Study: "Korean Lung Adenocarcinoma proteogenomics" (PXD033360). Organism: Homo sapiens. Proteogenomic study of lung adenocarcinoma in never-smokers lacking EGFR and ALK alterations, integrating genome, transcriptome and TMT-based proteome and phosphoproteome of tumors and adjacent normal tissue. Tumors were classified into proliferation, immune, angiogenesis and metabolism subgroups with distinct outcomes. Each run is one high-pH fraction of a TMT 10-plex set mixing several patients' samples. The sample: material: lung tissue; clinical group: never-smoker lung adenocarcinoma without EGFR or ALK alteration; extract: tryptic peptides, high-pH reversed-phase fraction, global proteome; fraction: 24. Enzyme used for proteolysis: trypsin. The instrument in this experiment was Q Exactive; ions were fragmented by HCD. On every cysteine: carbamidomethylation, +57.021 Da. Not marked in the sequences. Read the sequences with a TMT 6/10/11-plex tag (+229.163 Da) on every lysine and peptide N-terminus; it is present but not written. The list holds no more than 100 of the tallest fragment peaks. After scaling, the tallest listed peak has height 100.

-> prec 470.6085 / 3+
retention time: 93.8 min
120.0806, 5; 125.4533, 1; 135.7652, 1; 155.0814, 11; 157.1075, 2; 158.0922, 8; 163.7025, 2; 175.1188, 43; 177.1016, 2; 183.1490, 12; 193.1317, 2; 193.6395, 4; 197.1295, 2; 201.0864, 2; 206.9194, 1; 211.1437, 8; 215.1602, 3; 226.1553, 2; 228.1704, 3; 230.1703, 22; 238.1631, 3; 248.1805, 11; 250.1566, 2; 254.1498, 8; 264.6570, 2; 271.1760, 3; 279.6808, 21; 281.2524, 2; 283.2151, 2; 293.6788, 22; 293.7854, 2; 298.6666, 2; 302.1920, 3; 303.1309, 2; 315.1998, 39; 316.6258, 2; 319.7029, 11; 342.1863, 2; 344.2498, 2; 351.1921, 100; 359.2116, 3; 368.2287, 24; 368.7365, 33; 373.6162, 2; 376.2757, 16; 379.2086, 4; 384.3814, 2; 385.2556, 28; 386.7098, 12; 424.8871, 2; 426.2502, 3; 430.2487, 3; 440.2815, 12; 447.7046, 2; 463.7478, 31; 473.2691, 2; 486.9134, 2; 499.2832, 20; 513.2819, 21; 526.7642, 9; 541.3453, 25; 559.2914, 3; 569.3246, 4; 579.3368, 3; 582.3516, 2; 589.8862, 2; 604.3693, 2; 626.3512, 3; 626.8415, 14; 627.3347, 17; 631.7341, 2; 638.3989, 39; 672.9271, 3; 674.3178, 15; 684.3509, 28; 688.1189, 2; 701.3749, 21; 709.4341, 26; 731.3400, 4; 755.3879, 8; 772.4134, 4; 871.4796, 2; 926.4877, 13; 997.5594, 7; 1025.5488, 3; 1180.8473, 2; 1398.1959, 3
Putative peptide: RAEDAPGVPLR
Match confidence: very strong, 99%
Alternative assignments: none in contention
Modifications: only the fixed ones
Calculated mass: 1408.7990 Da
Precursor mass error: +3.3 ppm
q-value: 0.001
Protein: Mucin-5AC (MUC5AC, P98088)
Organism: Homo sapiens
Termini: one end was not made by the enzyme
Order not fixed by the main ion series: A2-E3, P9-L10
Peak assignments: y1 (175.1188); y3 (385.2556); y3^2 (193.1317); y5 (541.3453); y5^2 (271.1760); y6 (638.3989); y6^2 (319.7029); y7 (709.4341); b1^2 (193.6395); b3^2 (293.6788); b4 (701.3749); b4^2 (351.1921); b5 (772.4134); b5^2 (386.7098); b7 (926.4877); b7^2 (463.7478); b8 (1025.5488); b8^2 (513.2819); y1-H2O (157.1075); y1-NH3 (158.0922); y3-NH3 (368.2287); b2-NH3 (440.2815); b3-NH3 (569.3246); b4-NH3 (684.3509); b4-H2O^2 (342.1863); b5-NH3 (755.3879); a8 (997.5594); int PG (155.0814); int PL-CO (183.1490); int VP (197.1295); int AE (201.0864); int PL (211.1437); int PGV (254.1498); cleaved tag (230.1703)